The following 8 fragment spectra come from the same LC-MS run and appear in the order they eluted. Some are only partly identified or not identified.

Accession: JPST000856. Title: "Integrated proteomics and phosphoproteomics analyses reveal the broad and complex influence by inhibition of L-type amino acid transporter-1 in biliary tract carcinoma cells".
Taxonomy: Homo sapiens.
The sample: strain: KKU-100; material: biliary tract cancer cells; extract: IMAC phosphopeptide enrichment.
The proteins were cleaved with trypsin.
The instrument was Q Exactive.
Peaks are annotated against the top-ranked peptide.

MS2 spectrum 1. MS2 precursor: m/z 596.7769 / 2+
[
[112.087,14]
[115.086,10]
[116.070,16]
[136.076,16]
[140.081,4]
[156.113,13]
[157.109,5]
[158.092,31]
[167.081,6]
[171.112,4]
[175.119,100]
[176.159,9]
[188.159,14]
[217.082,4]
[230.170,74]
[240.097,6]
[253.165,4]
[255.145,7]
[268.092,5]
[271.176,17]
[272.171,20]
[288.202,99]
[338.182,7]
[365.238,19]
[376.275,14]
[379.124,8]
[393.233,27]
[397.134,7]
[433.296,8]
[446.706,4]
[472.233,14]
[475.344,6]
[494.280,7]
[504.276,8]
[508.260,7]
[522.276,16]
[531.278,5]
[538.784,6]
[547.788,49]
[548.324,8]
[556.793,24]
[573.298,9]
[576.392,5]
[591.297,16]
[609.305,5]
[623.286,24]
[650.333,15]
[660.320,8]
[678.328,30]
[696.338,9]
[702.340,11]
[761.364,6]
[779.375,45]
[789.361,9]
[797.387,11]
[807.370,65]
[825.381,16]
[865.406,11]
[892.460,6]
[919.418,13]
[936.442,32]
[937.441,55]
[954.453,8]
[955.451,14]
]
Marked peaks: 175.119 y1 +R; 288.202 y2 +I; 504.276 y4 +SE; 393.233 b1 +[+229.1629]-Y; 522.276 b2 +E; 157.109 y1-H2O; 158.092 y1-NH3; 271.176 y2-NH3; 573.298 y5-H3PO4; 702.340 y6-H3PO4; 591.297 b3-H3PO4; 678.328 b4-H3PO4; 807.370 b5-H3PO4; 365.238 a1; 494.280 a2; 547.788 precursor-H3PO4(2+); 217.082 internal SE; 112.087 imm. R-NH3; 136.076 imm. Y; 230.170 tag ion
Sequence: [+229.1629]-YES[+79.9663]SEIR
Probability: 0.80
Lower-ranked matches: [+229.1629]-YESS[+79.9663]EIR - 0.15
The fragments leave the site open.

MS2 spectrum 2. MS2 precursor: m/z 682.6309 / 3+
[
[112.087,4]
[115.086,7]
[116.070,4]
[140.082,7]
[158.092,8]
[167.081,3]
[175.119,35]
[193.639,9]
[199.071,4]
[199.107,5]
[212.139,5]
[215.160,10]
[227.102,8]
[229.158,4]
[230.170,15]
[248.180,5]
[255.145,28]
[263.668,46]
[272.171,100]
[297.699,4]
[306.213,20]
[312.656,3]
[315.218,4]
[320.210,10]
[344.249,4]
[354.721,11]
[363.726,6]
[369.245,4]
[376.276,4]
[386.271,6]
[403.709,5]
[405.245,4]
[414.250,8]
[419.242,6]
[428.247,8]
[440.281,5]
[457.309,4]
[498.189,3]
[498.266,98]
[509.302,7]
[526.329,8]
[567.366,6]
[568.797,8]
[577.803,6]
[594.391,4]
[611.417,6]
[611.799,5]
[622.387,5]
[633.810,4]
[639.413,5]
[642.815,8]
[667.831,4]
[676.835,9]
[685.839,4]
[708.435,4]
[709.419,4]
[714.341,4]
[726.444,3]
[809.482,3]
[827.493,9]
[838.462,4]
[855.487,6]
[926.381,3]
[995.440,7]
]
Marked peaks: 175.119 y1 +R; 272.171 y2 +P; 498.266 y4 +PE; 714.341 y6 +TD; 386.271 b1 +[+229.1629]-R; 193.639 b1(2+); 457.309 b2 +A; 229.158 b2(2+); 312.656 b3(2+) +S[+79.9663]; 158.092 y1-NH3; 255.145 y2-NH3; 995.440 y9-H3PO4; 440.281 b2-NH3; 526.329 b3-H3PO4; 263.668 b3-H3PO4(2+); 639.413 b4-H3PO4; 320.210 b4-H3PO4(2+); 726.444 b5-H3PO4; 363.726 b5-H3PO4(2+); 403.709 b5-H2O(2+); 855.487 b6-H3PO4; 428.247 b6-H3PO4(2+); 199.107 internal EP-CO; 227.102 internal EP; 112.087 imm. R-NH3; 230.170 tag ion
Sequence: [+229.1629]-RAS[+79.9663]ISEPS[+79.9663]DTDPEPR
Probability: 0.70
Lower-ranked matches: [+229.1629]-RAS[+79.9663]ISEPSDT[+79.9663]DPEPR - 0.25
The fragments leave the site open.

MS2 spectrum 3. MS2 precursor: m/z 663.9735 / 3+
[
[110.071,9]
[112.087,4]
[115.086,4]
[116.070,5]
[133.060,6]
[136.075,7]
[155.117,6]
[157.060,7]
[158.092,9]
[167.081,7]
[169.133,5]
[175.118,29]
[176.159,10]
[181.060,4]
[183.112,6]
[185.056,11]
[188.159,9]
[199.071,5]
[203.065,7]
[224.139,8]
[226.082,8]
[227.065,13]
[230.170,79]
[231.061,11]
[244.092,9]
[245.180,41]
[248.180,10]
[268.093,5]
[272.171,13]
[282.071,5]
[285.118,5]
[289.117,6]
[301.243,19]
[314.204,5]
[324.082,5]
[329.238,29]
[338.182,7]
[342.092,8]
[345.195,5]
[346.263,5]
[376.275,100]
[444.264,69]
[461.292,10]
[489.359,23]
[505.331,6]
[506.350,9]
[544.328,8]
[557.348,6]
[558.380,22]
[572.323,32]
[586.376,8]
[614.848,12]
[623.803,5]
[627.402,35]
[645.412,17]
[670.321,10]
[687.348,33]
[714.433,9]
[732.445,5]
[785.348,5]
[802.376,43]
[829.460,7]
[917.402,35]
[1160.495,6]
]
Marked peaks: 376.275 y1 +K[+229.1629]; 489.359 y2 +L; 245.180 y2(2+); 329.238 b1 +[+229.1629]-V; 444.264 b2 +D; 572.323 b3 +Q; 687.348 b4 +D; 802.376 b5 +D; 917.402 b6 +D; 1160.495 b8 +QD; 558.380 y3-H3PO4; 645.412 y4-H3PO4; 732.445 y5-H3PO4; 670.321 b4-NH3; 785.348 b5-NH3; 301.243 a1; 544.328 a3; 185.056 internal DS-H2O; 203.065 internal DS; 231.061 internal DD; 244.092 internal DQ; 230.170 tag ion
Sequence: [+229.1629]-VDQDDDQDSSS[+79.9663]LK[+229.1629]
Probability: 0.85
Lower-ranked matches: [+229.1629]-VDQDDDQDSS[+79.9663]SLK[+229.1629] - 0.10
The fragments leave the site open.
PTMs: a TMT 6/10/11-plex tag on the N-terminus, phosphorylation on S11 and a TMT 6/10/11-plex tag on K13 | Cleavages seen: 9 of 12

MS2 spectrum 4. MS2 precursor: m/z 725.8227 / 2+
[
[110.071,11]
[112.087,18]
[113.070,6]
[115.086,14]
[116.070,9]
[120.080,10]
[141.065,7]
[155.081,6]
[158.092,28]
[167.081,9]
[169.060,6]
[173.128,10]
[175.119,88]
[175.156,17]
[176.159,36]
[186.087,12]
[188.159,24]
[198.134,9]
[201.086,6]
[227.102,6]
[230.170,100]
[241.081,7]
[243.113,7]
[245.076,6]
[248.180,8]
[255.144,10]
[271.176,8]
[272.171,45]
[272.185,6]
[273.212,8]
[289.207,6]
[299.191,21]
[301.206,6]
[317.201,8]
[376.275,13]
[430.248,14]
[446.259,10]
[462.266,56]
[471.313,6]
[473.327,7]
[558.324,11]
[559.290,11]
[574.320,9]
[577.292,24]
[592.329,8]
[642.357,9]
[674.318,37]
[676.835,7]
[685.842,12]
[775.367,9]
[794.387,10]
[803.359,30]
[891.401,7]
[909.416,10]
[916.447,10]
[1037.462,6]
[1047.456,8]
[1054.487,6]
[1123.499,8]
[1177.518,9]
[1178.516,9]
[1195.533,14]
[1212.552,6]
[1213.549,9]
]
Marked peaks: 175.119 y1 +R; 462.266 y4 +SSL; 577.292 y5 +D; 1054.487 y9; 158.092 y1-NH3; 271.176 y2-NH3; 559.290 y5-H2O; 674.318 y6-H2O; 1037.462 y9-NH3; 446.259 b2-H3PO4; 574.320 b3-H3PO4; 891.401 b6-H3PO4; 676.835 precursor-H3PO4(2+); 112.087 imm. R-NH3; 120.080 imm. F; 230.170 tag ion
Sequence: [+229.1629]-S[+79.9663]FQSDDSSLR
Probability: 0.70
Lower-ranked matches: [+229.1629]-SFQS[+79.9663]DDSSLR - 0.25
The fragments leave the site open.

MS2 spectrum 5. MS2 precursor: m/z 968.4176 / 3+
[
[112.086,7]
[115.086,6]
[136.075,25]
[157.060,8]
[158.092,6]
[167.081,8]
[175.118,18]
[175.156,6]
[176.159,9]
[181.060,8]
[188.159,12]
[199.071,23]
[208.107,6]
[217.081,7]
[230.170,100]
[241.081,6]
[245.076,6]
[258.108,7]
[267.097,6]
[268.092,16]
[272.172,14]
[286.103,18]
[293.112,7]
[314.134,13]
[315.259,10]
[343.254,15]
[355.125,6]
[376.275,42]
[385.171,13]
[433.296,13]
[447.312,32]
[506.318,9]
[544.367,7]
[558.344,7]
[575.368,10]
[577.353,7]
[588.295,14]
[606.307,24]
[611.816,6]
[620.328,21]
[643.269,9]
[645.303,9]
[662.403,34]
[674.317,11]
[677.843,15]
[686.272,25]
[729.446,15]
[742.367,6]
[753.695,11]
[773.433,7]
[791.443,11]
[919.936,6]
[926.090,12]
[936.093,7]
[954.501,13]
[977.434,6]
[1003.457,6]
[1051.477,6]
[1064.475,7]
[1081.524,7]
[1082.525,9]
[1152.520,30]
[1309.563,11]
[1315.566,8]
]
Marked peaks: 376.275 y1 +K[+229.1629]; 447.312 y2 +A; 575.368 y3 +Q; 662.403 y4 +S; 791.443 y5 +E; 954.501 y6 +Y; 620.328 y8(2+) +RE; 677.843 y9(2+) +D; 742.367 y10(2+) +E; 1003.457 y14(2+); 1081.524 y15(2+) +R; 217.081 b2 +[+42.0106]-SS; 558.344 y3-NH3; 773.433 y5-H2O; 611.816 y8-NH3(2+); 199.071 b2-H2O; 286.103 b3-H2O; 112.086 imm. R-NH3; 136.075 imm. Y; 230.170 tag ion
Sequence: [+42.0106]-SSSSSS[+79.9663]PRETYEEDREYESQAK[+229.1629]
Probability: 0.35
Lower-ranked matches: [+42.0106]-SSS[+79.9663]SSSPRETYEEDREYESQAK[+229.1629] - 0.35; [+42.0106]-SSSSS[+79.9663]SPRETYEEDREYESQAK[+229.1629] - 0.10; [+42.0106]-SSSS[+79.9663]SSPRETYEEDREYESQAK[+229.1629] - 0.10
The fragments leave the site open.

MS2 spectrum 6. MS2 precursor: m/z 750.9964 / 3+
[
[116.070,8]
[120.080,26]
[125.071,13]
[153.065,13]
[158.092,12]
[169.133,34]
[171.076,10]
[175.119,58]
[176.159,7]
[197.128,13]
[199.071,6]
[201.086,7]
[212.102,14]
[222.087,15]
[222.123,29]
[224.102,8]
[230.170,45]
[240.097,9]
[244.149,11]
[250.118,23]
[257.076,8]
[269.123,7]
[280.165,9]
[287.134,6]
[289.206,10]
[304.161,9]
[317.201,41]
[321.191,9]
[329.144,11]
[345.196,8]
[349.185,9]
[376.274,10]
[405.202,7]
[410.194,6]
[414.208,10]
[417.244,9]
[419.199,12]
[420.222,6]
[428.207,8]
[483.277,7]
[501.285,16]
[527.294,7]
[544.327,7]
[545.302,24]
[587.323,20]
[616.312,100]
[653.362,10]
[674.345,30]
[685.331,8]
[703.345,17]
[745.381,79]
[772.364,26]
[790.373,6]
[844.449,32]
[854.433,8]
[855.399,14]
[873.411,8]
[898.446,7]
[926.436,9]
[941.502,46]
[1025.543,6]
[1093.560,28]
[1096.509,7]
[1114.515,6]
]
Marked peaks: 175.119 y1 +R; 304.161 y2 +E; 417.244 y3 +I; 545.302 y4 +Q; 674.345 y5 +E; 745.381 y6 +A; 844.449 y7 +V; 941.502 y8 +P; 317.201 b1 +[+229.1629]-S; 501.285 b3 +PS; 616.312 b4 +D; 703.345 b5 +S; 790.373 b6 +S; 158.092 y1-NH3; 287.134 y2-NH3; 527.294 y4-H2O; 483.277 b3-H2O; 685.331 b5-H2O; 772.364 b6-H2O; 873.411 b7-H2O; 289.206 a1; 169.133 internal PV-CO; 197.128 internal PV; 201.086 internal AE; 329.144 internal AEQ; 230.170 tag ion
Sequence: [+229.1629]-SPSDSSTAS[+79.9663]T[+79.9663]PVAEQIER
Probability: 0.50
Lower-ranked matches: [+229.1629]-SPSDSST[+79.9663]AST[+79.9663]PVAEQIER - 0.30; [+229.1629]-SPSDSST[+79.9663]AS[+79.9663]TPVAEQIER - 0.10
The fragments leave the site open.

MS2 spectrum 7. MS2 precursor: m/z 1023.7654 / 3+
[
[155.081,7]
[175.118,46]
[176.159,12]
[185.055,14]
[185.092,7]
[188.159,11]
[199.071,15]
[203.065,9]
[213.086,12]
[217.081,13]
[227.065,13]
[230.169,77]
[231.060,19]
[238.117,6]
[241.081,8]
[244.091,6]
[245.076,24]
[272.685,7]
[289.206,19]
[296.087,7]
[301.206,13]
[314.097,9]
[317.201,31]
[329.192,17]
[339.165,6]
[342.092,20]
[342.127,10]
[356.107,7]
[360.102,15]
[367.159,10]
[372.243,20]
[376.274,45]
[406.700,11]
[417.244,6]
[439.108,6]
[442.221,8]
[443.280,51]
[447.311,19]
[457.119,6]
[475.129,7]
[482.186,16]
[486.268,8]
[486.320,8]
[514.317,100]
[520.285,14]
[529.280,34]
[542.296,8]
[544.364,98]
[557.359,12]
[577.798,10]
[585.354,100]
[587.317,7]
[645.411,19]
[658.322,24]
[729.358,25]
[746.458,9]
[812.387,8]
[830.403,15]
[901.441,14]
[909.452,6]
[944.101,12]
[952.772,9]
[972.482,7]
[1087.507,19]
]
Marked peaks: 175.118 y1 +R; 417.244 y3 +LE; 317.201 b1 +[+229.1629]-S; 529.280 b3 +PD; 658.322 b4 +E; 729.358 b5 +A; 830.403 b6 +T; 901.441 b7 +A; 972.482 b8 +A; 1087.507 b9 +D; 486.268 y4-H3PO4; 587.317 y5-H3PO4; 289.206 a1; 342.092 internal EDD-H2O; 342.127 internal PDE; 360.102 internal EDD; 230.169 tag ion
Sequence: [+229.1629]-SPDEATAADQESEDDLSAS[+79.9663]RTS[+79.9663]LER
Probability: 0.35
Lower-ranked matches: [+229.1629]-SPDEATAADQESEDDLS[+79.9663]ASRTS[+79.9663]LER - 0.25; [+229.1629]-SPDEATAADQES[+79.9663]EDDLSASRTS[+79.9663]LER - 0.20; none of these - 0.20
The fragments leave the site open.

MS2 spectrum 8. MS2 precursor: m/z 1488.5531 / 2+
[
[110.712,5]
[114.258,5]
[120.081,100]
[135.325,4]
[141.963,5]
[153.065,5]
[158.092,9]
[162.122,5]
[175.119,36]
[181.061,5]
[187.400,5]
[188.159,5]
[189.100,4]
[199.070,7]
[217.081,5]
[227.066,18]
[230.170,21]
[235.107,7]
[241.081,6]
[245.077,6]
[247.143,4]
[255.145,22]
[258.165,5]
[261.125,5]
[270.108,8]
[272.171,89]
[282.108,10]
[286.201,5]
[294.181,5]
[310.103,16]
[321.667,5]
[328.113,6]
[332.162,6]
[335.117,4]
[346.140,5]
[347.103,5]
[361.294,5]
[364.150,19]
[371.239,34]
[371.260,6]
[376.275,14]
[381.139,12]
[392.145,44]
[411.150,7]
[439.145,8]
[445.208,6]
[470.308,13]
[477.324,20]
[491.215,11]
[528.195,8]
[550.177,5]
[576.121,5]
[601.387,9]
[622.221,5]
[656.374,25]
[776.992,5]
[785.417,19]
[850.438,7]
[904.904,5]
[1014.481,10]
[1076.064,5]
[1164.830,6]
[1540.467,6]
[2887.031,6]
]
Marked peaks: 175.119 y1 +R; 272.171 y2 +P; 371.239 y3 +V; 470.308 y4 +V; 656.374 y6 +GE; 785.417 y7 +E; 1014.481 y9 +ND; 245.077 b2 +[+42.0106]-SD; 392.145 b3 +F; 491.215 b4 +V; 158.092 y1-NH3; 255.145 y2-NH3; 227.066 b2-H2O; 217.081 a2; 364.150 a3; 247.143 internal FV; 120.081 imm. F
Sequence: [+42.0106]-SDFVESEAEES[+79.9663]EEEY[+79.9663]NDEGEVVPR
Probability: 0.55
Lower-ranked matches: [+42.0106]-SDFVES[+79.9663]EAEES[+79.9663]EEEYNDEGEVVPR - 0.20; [+42.0106]-SDFVES[+79.9663]EAEESEEEY[+79.9663]NDEGEVVPR - 0.15
The fragments leave the site open.